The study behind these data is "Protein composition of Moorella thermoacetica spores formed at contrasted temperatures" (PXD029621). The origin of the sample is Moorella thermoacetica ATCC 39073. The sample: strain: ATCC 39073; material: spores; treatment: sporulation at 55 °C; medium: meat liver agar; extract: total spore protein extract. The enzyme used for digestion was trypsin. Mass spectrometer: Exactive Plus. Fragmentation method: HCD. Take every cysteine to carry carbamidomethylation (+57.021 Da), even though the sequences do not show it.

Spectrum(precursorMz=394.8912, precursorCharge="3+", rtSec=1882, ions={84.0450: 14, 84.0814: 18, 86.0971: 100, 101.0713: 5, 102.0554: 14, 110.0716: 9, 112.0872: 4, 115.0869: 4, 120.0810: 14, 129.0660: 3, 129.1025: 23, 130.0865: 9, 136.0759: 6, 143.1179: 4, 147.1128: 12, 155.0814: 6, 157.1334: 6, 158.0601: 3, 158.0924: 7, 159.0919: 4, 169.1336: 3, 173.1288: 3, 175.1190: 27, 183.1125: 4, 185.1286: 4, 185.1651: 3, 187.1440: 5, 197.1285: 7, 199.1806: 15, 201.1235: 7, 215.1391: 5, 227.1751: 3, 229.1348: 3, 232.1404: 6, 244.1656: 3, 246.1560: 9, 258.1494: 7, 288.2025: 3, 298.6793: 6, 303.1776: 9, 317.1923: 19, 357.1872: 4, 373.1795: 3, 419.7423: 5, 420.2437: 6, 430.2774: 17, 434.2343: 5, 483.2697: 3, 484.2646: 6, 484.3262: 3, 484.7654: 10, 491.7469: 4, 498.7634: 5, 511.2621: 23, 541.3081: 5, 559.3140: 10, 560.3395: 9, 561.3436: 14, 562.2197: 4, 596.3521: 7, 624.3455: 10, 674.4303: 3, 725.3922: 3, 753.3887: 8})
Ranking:
1. AREPGLELAAR [confident]
PTMs: none
Theoretical neutral mass: 1181.6517 Da
Bond coverage: 7 of 10
Residues whose order the peaks leave open: A1-E3, P4-G5
Interpreted peaks:
imm E-H2O: 84.0450
imm L/I: 86.0971
imm E: 102.0554
imm R-NH3: 112.0872
int. PG: 155.0814
int. LA-CO: 157.1334
y(1)-NH3: 158.0924
y(1): 175.1190
int. LA: 185.1286
y(2): 246.1560
y(3): 317.1923
b(3): 357.1872
y(4): 430.2774
a(5): 483.2697
b(5): 511.2621
y(5)-H2O: 541.3081
y(5): 559.3140
a(6): 596.3521
b(6): 624.3455
a(7): 725.3922
b(7): 753.3887